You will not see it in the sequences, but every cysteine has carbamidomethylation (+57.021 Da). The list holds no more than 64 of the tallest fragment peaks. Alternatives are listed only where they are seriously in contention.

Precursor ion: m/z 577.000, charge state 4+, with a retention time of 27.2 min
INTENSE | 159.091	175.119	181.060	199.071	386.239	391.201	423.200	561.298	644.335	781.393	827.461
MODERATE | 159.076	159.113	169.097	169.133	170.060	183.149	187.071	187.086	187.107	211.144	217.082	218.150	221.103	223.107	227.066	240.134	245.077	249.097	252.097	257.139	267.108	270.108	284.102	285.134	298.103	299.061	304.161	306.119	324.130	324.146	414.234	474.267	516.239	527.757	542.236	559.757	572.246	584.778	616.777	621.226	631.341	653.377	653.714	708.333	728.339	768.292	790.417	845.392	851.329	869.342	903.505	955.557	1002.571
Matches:
1. EDAGEHFTWNSWHM(ox)SGIER, confident, 99%
Modified residues: oxidation on M14
Chemical formula: C100H137N29O33S
Monoisotopic mass: 2303.9654 Da
Cleavages seen: 10 of 18
Neutral mass: 2303.971 Da
Stretches of unproven order: E1-D2, A3-W9, G16-I17
Identified fragments:
- 159.09: imm W
- 175.12: y1
- 217.08: a2
- 227.07: b2-H2O
- 245.08: b2
- 298.10: b3-H2O
- 304.16: y2
- 306.12: GEH-H2O internal
- 324.13: GEH internal
- 391.20: y7-CH4SO 2+
- 423.20: y7 2+
- 474.27: y4
- 516.24: y8 2+
- 527.76: y9-CH4SO 2+
- 559.76: y9 2+
- 561.30: y5
- 584.78: y10-CH4SO 2+
- 616.78: y10 2+
- 621.23: b6-H2O
- 644.34: y6-CH4SO
- 708.33: y6
- 768.29: b7-H2O
- 781.39: y7-CH4SO
- 845.39: y7
- 869.34: b8-H2O
Apparently also in the isolation window: VSYPINHITNIVKPVSSAPAAK, 4+, precursor 577.33. Ions: b2 187.11, y2 218.15, y4 386.24, y7 631.34, y9 827.46, y10 955.56

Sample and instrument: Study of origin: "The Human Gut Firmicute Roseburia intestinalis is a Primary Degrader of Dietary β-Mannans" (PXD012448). Source organism: Roseburia intestinalis L1-82. Experimental condition: strain: L1-82; genome: PRJNA30005; medium: YCFA with 0.5% glucose; time: mid-exponential phase. enzyme=trypsin. Acquired on Q Exactive with HCD.